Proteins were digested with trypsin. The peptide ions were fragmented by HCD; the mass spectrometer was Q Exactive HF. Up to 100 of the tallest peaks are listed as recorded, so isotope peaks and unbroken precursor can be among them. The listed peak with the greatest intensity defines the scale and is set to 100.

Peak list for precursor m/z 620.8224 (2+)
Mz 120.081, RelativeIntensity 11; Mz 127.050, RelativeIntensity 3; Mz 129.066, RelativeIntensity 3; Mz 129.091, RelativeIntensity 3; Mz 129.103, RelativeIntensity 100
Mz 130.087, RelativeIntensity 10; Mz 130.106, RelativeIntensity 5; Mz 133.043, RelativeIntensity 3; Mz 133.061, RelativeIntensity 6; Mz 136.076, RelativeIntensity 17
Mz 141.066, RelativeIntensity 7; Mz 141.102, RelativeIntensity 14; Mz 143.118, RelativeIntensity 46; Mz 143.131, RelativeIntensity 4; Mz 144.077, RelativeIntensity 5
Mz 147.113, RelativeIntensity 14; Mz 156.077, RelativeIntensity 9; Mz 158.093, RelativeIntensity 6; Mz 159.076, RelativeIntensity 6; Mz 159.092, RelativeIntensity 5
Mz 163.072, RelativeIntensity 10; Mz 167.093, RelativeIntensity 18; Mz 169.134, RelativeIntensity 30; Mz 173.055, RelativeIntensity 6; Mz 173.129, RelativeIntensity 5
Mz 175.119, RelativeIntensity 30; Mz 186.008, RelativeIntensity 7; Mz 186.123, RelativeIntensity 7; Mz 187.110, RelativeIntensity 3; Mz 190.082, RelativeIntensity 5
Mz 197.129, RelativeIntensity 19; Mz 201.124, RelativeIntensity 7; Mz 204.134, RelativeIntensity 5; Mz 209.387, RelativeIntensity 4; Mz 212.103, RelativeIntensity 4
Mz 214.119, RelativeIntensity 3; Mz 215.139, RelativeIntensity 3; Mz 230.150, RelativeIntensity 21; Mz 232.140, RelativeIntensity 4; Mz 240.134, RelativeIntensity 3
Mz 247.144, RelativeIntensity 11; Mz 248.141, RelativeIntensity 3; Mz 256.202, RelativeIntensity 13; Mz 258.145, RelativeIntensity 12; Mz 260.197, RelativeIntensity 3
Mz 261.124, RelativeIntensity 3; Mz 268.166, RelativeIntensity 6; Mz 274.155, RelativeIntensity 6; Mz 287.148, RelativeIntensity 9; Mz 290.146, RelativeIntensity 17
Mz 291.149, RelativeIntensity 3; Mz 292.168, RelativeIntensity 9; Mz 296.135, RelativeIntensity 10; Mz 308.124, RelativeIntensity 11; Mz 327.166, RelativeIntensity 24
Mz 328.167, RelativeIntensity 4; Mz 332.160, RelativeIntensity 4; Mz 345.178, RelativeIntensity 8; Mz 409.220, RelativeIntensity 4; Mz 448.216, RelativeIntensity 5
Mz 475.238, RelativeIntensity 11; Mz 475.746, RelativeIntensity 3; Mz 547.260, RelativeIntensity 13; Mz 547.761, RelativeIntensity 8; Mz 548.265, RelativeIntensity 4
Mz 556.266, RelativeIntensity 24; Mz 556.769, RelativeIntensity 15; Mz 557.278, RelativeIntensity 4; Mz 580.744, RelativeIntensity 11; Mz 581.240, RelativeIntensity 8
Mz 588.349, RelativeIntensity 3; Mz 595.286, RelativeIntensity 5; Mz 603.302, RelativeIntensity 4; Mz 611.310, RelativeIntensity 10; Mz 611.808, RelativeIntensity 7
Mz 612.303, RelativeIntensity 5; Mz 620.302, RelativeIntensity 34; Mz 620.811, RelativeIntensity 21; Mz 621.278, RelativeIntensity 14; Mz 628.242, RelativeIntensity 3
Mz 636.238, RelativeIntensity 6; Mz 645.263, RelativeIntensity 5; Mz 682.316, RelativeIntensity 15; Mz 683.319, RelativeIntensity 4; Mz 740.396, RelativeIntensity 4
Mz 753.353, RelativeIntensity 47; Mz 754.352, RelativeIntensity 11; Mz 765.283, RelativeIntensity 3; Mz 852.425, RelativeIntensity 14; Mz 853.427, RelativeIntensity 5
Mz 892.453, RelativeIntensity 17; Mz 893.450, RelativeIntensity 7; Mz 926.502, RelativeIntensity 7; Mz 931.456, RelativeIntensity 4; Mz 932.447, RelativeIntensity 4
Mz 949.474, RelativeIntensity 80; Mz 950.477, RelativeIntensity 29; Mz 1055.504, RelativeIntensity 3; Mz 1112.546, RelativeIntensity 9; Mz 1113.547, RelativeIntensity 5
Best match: KYPVASFTD(cam)R
How sure: 60%
Fragment matches: 120.081 is imm F, 136.076 is imm Y, 158.093 is y1-NH3, 175.119 is y1, 240.134 is internal-VAS-H2O, 258.145 is internal-VAS, 268.166 is internal-PVA, 274.155 is b2-H2O, 292.168 is b2, 448.216 is y3, 475.238 is y8 2+, 595.286 is y4, 682.316 is y5, 683.319 is y5 isotope, 753.353 is y6, 754.352 is y6 isotope, 852.425 is y7, 853.427 is y7 isotope, 931.456 is y8-H2O, 932.447 is y8-NH3, 949.474 is y8, 950.477 is y8 isotope, 1112.546 is y9, 1113.547 is y9 isotope